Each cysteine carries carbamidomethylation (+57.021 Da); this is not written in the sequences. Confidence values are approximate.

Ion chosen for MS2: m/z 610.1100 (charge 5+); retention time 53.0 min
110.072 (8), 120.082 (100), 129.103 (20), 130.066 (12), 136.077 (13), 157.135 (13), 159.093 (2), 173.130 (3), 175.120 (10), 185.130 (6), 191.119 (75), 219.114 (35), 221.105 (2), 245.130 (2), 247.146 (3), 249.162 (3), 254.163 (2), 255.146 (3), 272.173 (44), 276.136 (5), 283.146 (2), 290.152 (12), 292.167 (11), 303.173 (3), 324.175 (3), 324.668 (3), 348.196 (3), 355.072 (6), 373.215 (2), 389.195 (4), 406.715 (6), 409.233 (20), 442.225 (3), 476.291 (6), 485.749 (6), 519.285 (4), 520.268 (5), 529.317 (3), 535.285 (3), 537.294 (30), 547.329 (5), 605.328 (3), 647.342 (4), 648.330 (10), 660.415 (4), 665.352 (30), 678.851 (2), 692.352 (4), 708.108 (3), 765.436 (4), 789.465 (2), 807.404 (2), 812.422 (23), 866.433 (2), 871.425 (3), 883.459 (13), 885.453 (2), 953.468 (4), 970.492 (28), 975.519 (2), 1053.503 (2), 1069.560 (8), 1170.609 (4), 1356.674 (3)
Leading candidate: AFALYKAIEEGVNHM(+15.99)WTVSAFQQHPR
How sure: very strong
Molecular formula: C139H204N38O38S | Share of listed intensity explained: 83% | Measured neutral mass: 3045.514 Da | Residues whose order the peaks leave open: A1-F2, L4-A7, I8-M15
What each peak is: 120.082 imm F, 191.119 a2, 272.173 y2, 219.114 b2, 537.294 y4, 665.352 y5, 970.492 y8, 812.422 y6, 409.233 y3, 883.459 y7, 136.077 imm Y, 157.135 internal AL-CO, 290.152 b3, 292.167 internal YK, 175.120 y1, 648.330 y5-NH3, 1069.560 y9, 110.072 imm H, 406.715 y6^2, 476.291 internal ALYK, 185.130 internal AL, 485.749 y8^2, 276.136 internal FQ, 520.268 y4-NH3, 953.468 y8-NH3, 765.436 b7, 1170.609 y10, 519.285 y4-H2O, 255.146 y2-NH3, 348.196 internal ALY, 324.668 y5-NH3^2, 535.285 y9^2, 159.093 imm W, 254.163 y2-H2O, 678.851 y11^2, 866.433 y7-NH3

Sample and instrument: The origin of the sample is Homo sapiens. Protein cleavage by trypsin. Fragmentation | HCD.